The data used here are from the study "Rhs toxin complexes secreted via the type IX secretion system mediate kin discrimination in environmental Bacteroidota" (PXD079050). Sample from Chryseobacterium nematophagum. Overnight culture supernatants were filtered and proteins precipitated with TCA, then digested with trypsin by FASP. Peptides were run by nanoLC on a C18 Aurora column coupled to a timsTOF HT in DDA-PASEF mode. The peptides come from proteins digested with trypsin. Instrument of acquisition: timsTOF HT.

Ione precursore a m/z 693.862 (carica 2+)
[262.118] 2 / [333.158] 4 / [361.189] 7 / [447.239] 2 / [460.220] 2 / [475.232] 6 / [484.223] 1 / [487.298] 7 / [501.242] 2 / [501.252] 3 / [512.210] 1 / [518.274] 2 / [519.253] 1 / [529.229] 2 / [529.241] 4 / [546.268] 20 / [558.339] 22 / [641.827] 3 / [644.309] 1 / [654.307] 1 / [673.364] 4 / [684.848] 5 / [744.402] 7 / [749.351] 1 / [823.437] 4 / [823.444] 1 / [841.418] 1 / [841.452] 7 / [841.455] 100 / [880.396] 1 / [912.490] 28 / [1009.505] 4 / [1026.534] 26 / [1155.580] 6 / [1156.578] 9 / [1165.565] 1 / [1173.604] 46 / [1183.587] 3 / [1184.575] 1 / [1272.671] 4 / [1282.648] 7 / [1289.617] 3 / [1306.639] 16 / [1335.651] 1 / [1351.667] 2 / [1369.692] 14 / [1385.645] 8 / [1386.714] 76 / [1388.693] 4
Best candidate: NVFNAPADAPSKR
Assignment confidence: very high
Alternative assignments: none
Calculated mass: 1385.7052 Da
Share of listed intensity explained: 60%
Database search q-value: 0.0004
Observed mass: 1385.709 Da
Cleavage: one end was not made by the enzyme
Order taken from the database: P10-R13
Ions assigned: 1386.714 [precursor]; 1173.604 [y11]; 912.490 [y9]; 1026.534 [y10]; 558.339 [y5]; 546.268 [b5]; 1156.578 [y11-NH3]; 744.402 [y7]; 361.189 [b3]; 487.298 [y4]; 841.452 [y8]; 475.232 [b4]; 1272.671 [y12]; 1009.505 [y10-NH3]; 673.364 [y6]; 333.158 [internal FNA]; 529.241 [b5-NH3]; 262.118 [internal FN]; 447.239 [a4]; 518.274 [a5]; 823.444 [y8-H2O]